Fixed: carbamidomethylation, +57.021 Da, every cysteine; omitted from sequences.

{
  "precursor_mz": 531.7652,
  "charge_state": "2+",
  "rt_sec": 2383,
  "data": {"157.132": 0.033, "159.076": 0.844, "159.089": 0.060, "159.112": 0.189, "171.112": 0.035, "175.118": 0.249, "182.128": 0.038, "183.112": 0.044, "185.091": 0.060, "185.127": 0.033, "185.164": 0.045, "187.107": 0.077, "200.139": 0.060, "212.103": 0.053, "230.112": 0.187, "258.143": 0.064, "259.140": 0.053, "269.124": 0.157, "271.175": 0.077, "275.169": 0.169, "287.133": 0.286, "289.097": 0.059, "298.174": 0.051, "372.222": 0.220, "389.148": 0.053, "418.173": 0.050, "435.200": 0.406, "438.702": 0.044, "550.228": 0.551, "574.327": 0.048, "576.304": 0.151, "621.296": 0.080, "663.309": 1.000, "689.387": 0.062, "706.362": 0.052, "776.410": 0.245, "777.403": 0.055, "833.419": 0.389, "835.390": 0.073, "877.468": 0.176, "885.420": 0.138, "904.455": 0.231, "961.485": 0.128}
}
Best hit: TGAGILDCQK (99%)
Modified residues: only the fixed ones | Monoisotopic mass: 1061.5175 Da | Precursor mass error: -1.6 ppm | Share of listed intensity explained: 67% | Backbone bonds with an ion: 8 of 9 | Precursor neutral mass: 1061.516 Da | Order not shown by the fragments: Q9-K10
Peak assignments: b2 = 159.08, GI internal = 171.11, b3-H2O = 212.10, b3 = 230.11, y2-NH3 = 258.14, a4 = 259.14, b4-H2O = 269.12, y2 = 275.17, b4 = 287.13, CQ internal = 289.10, LDC internal = 389.15, y3-NH3 = 418.17, y3 = 435.20, y4 = 550.23, y5 = 663.31, y7 = 833.42, y8 = 904.46, y9 = 961.49

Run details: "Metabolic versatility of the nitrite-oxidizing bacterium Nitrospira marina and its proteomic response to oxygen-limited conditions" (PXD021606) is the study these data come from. The material is from Nitrospira marina Nb-295. The protease used was trypsin. Instrument | Q Exactive.